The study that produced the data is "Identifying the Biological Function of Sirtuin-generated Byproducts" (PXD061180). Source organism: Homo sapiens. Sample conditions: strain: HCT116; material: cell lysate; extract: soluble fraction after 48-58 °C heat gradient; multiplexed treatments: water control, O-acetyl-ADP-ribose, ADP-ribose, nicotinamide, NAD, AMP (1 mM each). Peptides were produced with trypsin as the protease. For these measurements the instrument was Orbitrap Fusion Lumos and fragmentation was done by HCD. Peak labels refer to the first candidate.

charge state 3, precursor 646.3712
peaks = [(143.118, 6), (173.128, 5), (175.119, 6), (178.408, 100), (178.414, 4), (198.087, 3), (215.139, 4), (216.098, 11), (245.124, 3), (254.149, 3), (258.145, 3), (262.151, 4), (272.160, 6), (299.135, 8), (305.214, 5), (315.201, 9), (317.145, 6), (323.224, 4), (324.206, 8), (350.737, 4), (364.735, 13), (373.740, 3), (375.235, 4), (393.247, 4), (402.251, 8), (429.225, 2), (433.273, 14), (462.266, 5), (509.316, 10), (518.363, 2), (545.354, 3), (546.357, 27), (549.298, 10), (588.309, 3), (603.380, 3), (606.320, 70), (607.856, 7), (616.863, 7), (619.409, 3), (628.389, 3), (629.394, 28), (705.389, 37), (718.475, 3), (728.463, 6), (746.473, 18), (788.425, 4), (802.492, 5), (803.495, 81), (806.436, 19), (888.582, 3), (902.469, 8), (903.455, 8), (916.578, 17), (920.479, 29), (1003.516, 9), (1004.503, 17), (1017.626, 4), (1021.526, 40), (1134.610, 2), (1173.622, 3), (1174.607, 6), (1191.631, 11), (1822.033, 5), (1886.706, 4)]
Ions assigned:
y1+: 175.12
y2+: 262.15
y3+: 375.24
y4+: 462.27
y5+: 549.30
y6+: 606.32
y7+: 705.39
y8+: 806.44
y9+: 920.48
y10+: 1021.53
y11+: 1134.61
y12+: 1191.63
b2+: 433.27
b3+: 546.36
b5+: 746.47
b6+: 803.50
b7+: 916.58
b8+: 1017.63
y2-NH3+: 245.12
y6-H2O+: 588.31
y9-H2O+: 902.47
y9-NH3+: 903.46
y10-H2O+: 1003.52
y10-NH3+: 1004.50
y12-H2O+: 1173.62
y12-NH3+: 1174.61
b4-H2O+: 629.39
b5-H2O+: 728.46
a3+: 518.36
a5+: 718.48
a7+: 888.58
int TN-H2O: 198.09
int LT: 215.14
int TN: 216.10
int GIT-H2O: 254.15
int TVG: 258.15
int GIT: 272.16
int TNT-H2O: 299.14
int TNT: 317.15
tag ion: 305.21
Peptide candidates:
#1 [TMTpro]-GALTVGITNTVGSSISR 99%
Molecular formula: C76[13C]7H146N22[15N]2O28; Mass error: +0.2 ppm; Cleavages seen: 14 of 16; Protein's organism: Homo sapiens; Precursor neutral mass: 1936.092 Da; Residues the ladder does not order: G1-A2, T4-V5